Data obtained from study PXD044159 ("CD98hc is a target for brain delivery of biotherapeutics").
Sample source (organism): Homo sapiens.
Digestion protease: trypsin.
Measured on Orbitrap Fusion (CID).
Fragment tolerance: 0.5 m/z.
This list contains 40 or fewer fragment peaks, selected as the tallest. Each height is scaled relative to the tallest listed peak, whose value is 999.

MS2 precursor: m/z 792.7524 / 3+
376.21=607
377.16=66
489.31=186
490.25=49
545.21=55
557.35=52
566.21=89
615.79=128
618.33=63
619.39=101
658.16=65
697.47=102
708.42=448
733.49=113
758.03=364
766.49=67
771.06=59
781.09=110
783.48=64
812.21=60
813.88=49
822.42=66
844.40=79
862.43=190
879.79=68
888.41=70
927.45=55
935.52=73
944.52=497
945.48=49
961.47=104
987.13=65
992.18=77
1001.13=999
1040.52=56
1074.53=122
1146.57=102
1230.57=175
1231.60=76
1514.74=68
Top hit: (tmt)-FQNPQTEGVNAVEDEIK(tmt)
Confidence: 0.99
PTMs: a TMT 6/10/11-plex tag on the N-terminus and a TMT 6/10/11-plex tag on K17; Calculated mass: 2375.2374 Da; Explained intensity: 79%; Cleavages seen: 11 of 16; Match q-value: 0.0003; From protein: AP2-associated protein kinase 1 (AAK1, Q2M2I8); Taxon: Homo sapiens; Measured neutral mass: 2375.235 Da; Residues the ladder does not order: F1-N3, P4-T6, N10-A11
Annotated peaks: 376.21 is y1; 489.31 is y2; 490.25 is y2 M+1; 557.35 is b8-H2O(2+); 566.21 is b8(2+); 615.79 is b9(2+); 618.33 is y3; 619.39 is b3; 708.42 is b11(2+); 733.49 is y4; 758.03 is b12(2+); 862.43 is y5; 935.52 is b15-H2O(2+); 944.52 is b15(2+); 945.48 is b6; 961.47 is y6; 1001.13 is b16(2+); 1074.53 is b7; 1146.57 is y8; 1230.57 is b9; 1231.60 is b9 M+1; 1514.74 is b12